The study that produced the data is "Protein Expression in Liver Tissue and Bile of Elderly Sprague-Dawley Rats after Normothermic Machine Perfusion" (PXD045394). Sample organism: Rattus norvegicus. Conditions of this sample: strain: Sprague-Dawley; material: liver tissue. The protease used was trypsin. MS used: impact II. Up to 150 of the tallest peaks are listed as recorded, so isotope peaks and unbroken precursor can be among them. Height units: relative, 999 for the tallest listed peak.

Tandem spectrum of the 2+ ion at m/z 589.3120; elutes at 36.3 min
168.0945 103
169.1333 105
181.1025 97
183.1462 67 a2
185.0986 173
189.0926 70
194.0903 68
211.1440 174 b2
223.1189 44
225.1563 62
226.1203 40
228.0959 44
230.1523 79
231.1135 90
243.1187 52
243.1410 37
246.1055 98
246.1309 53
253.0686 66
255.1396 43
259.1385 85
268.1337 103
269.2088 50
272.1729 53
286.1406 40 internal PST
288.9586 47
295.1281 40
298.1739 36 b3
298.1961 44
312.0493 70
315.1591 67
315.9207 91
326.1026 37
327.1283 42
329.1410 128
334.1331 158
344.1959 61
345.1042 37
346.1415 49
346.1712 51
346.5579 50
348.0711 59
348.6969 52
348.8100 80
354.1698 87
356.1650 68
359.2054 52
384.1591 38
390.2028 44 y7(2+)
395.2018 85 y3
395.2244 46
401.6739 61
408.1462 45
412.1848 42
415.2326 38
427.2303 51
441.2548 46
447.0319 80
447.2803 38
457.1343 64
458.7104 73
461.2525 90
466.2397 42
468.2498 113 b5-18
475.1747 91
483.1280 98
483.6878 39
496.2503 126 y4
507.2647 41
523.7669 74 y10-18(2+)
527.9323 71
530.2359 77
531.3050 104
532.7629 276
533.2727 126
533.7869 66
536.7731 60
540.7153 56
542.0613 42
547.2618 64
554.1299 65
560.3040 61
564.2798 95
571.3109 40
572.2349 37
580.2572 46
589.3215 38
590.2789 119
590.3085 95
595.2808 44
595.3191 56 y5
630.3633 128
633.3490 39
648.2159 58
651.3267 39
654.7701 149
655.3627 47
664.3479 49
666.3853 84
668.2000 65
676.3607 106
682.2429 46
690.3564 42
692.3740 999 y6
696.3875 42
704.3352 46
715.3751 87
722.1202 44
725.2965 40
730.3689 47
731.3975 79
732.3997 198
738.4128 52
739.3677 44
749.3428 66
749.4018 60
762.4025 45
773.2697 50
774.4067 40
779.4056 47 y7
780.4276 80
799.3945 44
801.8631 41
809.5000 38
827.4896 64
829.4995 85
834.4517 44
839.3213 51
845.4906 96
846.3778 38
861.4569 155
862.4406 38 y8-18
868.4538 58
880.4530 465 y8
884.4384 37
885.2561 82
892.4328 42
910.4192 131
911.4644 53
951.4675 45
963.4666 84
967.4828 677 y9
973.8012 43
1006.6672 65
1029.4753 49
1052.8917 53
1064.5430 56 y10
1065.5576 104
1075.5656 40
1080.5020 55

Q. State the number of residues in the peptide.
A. 11 residues.

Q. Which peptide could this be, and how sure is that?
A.
- LPSTSPVTGYR: 0.99